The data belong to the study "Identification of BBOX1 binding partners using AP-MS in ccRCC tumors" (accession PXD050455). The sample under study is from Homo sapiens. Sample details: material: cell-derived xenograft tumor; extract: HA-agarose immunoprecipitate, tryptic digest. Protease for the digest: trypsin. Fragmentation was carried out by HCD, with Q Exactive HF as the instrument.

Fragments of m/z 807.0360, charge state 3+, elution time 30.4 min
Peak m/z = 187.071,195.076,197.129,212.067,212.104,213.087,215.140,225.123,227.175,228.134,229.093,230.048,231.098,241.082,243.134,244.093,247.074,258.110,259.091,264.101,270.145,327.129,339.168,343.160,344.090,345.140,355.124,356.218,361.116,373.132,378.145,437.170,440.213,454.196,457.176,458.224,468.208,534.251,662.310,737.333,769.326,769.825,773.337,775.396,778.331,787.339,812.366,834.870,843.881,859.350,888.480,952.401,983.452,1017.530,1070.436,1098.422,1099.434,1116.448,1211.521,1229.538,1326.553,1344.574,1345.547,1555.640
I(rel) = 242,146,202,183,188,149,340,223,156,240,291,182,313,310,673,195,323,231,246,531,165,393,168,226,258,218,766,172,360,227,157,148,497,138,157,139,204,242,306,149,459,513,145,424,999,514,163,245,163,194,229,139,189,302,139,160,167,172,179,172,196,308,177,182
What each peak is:
* 264.101 = y2+ +NM
* 378.145 = y3+ +N
* 259.091 = b2+ +EE
* 373.132 = b3+ +N
* 1116.448 = b9+
* 1229.538 = b10+ +L
* 1344.574 = b11+ +D
* 787.339 = b13++ +QT
* 843.881 = b14++ +L
* 247.074 = y2-NH3+
* 361.116 = y3-NH3+
* 241.082 = b2-H2O+
* 355.124 = b3-H2O+
* 468.208 = b4-H2O+
* 952.401 = b8-NH3+
* 1098.422 = b9-H2O+
* 1099.434 = b9-NH3+
* 1211.521 = b10-H2O+
* 1326.553 = b11-H2O+
* 1555.640 = b13-H2O+
* 778.331 = b13-H2O++
* 834.870 = b14-H2O++
* 231.098 = a2+
* 345.140 = a3+
* 197.129 = TL-H2O internal
* 215.140 = TL internal
* 225.123 = LE-H2O internal
* 227.175 = LL internal
* 228.134 = NL internal
* 229.093 = NN internal
* 243.134 = LE internal
* 244.093 = EN internal
* 356.218 = LLE internal
* 458.224 = LDQT internal
Top candidate: EENLSMHQM(+15.99)LDQTLLELNNM
Reliability: possible, 50%
Also possible: EENLSM(+15.99)HQMLDQTLLELNNM [possible, 40%]
Positional isomers that this scan does not fully resolve.
Observed mass: 2418.086 Da